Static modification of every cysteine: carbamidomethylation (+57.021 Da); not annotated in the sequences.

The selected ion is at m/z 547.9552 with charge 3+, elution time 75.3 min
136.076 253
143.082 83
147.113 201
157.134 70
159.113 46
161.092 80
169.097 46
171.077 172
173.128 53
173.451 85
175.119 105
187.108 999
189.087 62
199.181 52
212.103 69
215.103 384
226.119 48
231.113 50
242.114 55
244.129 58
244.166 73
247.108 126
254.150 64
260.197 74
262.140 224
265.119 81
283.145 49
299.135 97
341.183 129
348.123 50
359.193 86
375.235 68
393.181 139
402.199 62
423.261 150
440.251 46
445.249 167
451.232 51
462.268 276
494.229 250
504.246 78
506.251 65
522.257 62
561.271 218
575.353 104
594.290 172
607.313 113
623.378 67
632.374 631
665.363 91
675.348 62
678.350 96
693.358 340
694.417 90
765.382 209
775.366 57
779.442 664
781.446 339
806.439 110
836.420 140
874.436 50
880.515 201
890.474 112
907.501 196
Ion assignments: [(147.113, "y1"), (262.140, "y2"), (393.181, "y3"), (494.229, "y4"), (607.313, "y5"), (678.350, "y6"), (765.382, "y7"), (836.420, "y8"), (594.290, "b6"), (693.358, "b7"), (806.439, "b8"), (244.129, "y2-H2O"), (675.348, "b7-H2O"), (665.363, "a7"), (348.123, "int TMD"), (136.076, "Y immonium")]
Putative peptide: KYTGSGVLASAITMDK (confidence 0.99)
Modified residues: none | Explained intensity: 26% | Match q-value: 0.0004 | Organism: Fusobacterium nucleatum | Observed mass: 1640.844 Da | Order not fixed by the main ion series: K1-G6

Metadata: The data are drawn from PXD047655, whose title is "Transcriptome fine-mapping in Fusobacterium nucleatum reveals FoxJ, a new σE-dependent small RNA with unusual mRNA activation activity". Sample organism: Fusobacterium nucleatum subsp. nucleatum ATCC 23726. Sample details: strain: ATCC 23726; material: cells; genome: NZ_CP028109.1. Proteins were subjected to digestion with trypsin. The measurements used Orbitrap Fusion as the mass spectrometer and HCD for fragmentation.